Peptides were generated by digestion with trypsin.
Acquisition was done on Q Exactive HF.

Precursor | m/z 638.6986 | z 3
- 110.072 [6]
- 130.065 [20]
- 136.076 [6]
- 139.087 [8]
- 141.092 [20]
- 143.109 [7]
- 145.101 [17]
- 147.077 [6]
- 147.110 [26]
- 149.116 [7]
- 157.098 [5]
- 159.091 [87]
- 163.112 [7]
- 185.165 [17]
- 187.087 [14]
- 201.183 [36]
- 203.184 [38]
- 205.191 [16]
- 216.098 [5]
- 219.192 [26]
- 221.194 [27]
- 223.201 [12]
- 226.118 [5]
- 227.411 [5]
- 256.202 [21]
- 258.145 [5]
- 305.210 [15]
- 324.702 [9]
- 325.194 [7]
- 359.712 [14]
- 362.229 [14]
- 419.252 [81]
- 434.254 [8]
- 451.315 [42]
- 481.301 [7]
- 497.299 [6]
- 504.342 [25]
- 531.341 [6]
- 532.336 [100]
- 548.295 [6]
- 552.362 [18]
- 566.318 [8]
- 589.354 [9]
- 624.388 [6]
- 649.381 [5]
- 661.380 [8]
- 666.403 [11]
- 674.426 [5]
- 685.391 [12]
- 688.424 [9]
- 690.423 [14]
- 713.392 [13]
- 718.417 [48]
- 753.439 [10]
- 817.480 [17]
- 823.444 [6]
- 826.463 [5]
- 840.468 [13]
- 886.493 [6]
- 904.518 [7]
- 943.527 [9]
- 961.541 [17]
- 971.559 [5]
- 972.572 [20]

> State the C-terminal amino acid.
The residue is lysine (K).

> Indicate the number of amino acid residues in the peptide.
It has 12 residues.

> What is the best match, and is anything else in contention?
[iTRAQ8plex]-NIWVSGLSSNTK[iTRAQ8plex] [confident]

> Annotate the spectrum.
159.091 [Imm-W], 216.098 [int NT], 258.145 [int SGL], 305.210 [whole tag], 324.702 [y(3)-H2O^2+], 325.194 [y(3)-NH3^2+], 419.252 [b(1)], 451.315 [y(1)], 504.342 [a(2)], 532.336 [b(2)], 552.362 [y(2)], 649.381 [y(3)-NH3], 666.403 [y(3)], 690.423 [a(3)], 718.417 [b(3)], 753.439 [y(4)], 817.480 [b(4)], 823.444 [y(5)-NH3], 840.468 [y(5)], 886.493 [b(5)-H2O], 904.518 [b(5)], 943.527 [b(6)-H2O], 961.541 [b(6)]

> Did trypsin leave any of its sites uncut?
Missed cleavages: none.

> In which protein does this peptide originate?
SAFB-like transcription modulator (SLTM, A0A452DYA0), residues 377 to 388 (shared; other genes: 1).

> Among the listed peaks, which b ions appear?
b1, b2, b3, b4, b5 and b6.

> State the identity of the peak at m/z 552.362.
That peak, m/z 552.362, is y(2): the last 2 residues (TK), charge 1+.